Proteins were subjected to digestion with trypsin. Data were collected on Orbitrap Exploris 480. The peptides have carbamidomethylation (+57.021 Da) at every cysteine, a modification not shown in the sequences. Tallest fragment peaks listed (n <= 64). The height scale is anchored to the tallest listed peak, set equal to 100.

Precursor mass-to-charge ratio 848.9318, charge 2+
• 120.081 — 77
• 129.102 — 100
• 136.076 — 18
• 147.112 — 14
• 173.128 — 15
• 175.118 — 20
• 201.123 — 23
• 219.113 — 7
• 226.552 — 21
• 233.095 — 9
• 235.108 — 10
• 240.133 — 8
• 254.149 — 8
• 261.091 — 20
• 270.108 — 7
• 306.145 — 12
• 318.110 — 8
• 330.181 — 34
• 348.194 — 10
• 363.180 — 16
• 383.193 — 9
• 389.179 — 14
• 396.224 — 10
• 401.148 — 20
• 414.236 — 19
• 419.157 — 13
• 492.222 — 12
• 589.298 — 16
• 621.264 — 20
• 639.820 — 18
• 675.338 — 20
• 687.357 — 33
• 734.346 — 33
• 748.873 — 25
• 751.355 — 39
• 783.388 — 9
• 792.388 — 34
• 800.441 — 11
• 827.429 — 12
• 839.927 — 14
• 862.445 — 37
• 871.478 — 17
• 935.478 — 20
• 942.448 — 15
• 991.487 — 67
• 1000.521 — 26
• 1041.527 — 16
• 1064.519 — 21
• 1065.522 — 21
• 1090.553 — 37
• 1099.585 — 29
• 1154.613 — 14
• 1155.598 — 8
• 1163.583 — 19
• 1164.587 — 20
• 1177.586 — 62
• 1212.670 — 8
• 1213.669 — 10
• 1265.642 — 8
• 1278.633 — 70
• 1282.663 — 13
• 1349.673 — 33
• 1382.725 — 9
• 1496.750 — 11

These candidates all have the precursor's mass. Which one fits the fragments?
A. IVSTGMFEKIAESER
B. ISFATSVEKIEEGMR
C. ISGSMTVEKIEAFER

The answer is ISFATSVEKIEEGMR, option B.

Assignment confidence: 0.99
Annotated peaks: {"120.081": "F immonium", "173.128": "a2", "175.118": "y1", "201.123": "b2", "219.113": "internal FA", "235.108": "internal SF", "306.145": "internal SFA", "330.181": "b3-18", "348.194": "b3", "363.180": "y3", "492.222": "y4", "589.298": "y10^2+", "621.264": "y5", "639.820": "y11^2+", "675.338": "y12^2+", "687.357": "b13-18^2+", "734.346": "y6", "748.873": "y13^2+", "783.388": "y14-18^2+", "792.388": "y14^2+", "839.927": "p-18^2+", "862.445": "y7", "991.487": "y8", "1090.553": "y9", "1177.586": "y10", "1278.633": "y11", "1349.673": "y12", "1496.750": "y13"}
Probable co-eluting peptide: MEGTIVEALPNAM[Oxidation]FR [z=2] - b2 261.091, b3 318.110, b4 419.157, y6 751.355, y8 935.478, b10 1041.527, y9 1064.519, y10 1163.583